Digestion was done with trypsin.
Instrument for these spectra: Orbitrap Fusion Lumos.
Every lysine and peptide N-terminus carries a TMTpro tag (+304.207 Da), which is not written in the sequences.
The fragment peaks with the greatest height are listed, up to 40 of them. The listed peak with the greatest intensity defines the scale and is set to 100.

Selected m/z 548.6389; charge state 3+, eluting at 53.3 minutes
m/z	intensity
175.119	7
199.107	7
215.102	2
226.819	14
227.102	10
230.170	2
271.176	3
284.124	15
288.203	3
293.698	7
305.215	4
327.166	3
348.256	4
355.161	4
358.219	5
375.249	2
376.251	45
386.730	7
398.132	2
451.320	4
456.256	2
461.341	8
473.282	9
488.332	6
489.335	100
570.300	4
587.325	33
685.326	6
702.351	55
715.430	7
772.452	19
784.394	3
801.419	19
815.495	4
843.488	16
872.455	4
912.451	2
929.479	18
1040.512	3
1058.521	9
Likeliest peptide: AIPEGAVDNGQLR
Probability correct: 99%
Lower-ranked matches: nothing close
Mods: only the fixed ones
Molecular formula: C64[13C]7H119N19[15N]2O23
Theoretical neutral mass: 1642.8963 Da
Bonds covered: 11 of 12
Residues the ladder does not order: G10-Q11
Matched peaks: 175.119 (y1); 199.107 (int(PE-CO)); 215.102 (int(VD)); 227.102 (int(PE)); 271.176 (y2-NH3); 284.124 (int(PEG)); 288.203 (y2); 305.215 (intact tag); 348.256 (a1); 355.161 (int(PEGA)); 376.251 (b1); 456.256 (y4-NH3); 461.341 (a2); 473.282 (y4); 489.335 (b2); 570.300 (y5-NH3); 587.325 (y5); 685.326 (y6-NH3); 702.351 (y6); 715.430 (b4); 772.452 (b5); 784.394 (y7-NH3); 801.419 (y7); 815.495 (a6); 843.488 (b6); 872.455 (y8); 912.451 (y9-NH3); 929.479 (y9); 1040.512 (y10-H2O); 1058.521 (y10)